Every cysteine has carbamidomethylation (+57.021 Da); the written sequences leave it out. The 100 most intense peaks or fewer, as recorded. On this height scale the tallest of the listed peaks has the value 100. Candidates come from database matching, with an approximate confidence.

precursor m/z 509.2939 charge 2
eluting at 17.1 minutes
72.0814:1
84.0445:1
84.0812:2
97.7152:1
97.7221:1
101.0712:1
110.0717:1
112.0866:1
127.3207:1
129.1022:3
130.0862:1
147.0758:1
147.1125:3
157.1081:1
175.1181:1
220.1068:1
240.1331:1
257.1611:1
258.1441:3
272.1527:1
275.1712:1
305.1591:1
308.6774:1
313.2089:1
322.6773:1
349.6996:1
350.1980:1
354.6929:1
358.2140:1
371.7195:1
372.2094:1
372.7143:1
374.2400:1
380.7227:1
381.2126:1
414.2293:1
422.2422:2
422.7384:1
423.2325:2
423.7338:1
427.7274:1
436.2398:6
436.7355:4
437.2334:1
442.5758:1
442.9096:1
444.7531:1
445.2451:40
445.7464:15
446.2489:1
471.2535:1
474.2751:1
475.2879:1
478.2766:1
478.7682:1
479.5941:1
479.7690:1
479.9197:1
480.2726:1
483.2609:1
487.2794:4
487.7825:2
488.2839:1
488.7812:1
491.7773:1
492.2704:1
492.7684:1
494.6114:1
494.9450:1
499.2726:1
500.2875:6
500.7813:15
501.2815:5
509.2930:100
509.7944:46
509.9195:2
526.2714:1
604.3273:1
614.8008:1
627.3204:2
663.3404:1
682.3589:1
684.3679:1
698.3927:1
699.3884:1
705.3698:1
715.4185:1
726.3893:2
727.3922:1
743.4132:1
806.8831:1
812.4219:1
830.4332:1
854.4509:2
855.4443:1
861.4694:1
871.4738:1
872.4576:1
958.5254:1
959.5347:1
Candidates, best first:
1. RRTETVQK (confidence 0.99)
Elemental formula: C41H76N16O14; Monoisotopic mass: 1016.5727 Da; Intensity explained: 67%; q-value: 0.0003; Precursor neutral mass: 1016.573 Da
What each peak is: y1 (147.1125), y2 (275.1712), y3 (374.2400), y4 (475.2879), y5 (604.3273), y6 (705.3698), y7 (861.4694), b2 (313.2089), b4++ (272.1527), b5++ (322.6773), b6 (743.4132), b6++ (372.2094), b7 (871.4738), b7++ (436.2398), y1-H2O (129.1022), y1-NH3 (130.0862), y2-H2O (257.1611), y2-NH3 (258.1441), y7-H2O++ (422.2422), b4-NH3 (526.2714), b5-NH3 (627.3204), b6-NH3 (726.3893), b7-NH3 (854.4509), b7-NH3++ (427.7274), a6 (715.4185), precursor-H2O++ (500.2875), precursor-NH3++ (500.7813), precursor++ (509.2930), imm(V) (72.0814), imm(E-H2O) (84.0445), imm(K-NH3) (84.0812), imm(Q) (101.0712), imm(R-NH3) (112.0866), b6++ iso1 (372.7143), precursor-NH3++ iso1 (501.2815), precursor++ iso1 (509.7944), b6-NH3 iso1 (727.3922)

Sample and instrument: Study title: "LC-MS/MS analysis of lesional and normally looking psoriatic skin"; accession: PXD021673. The sample derives from Homo sapiens. Sample conditions: material: healthy skin; clinical group: healthy volunteer. Cleavage enzyme: trypsin. Measured on Q Exactive (HCD).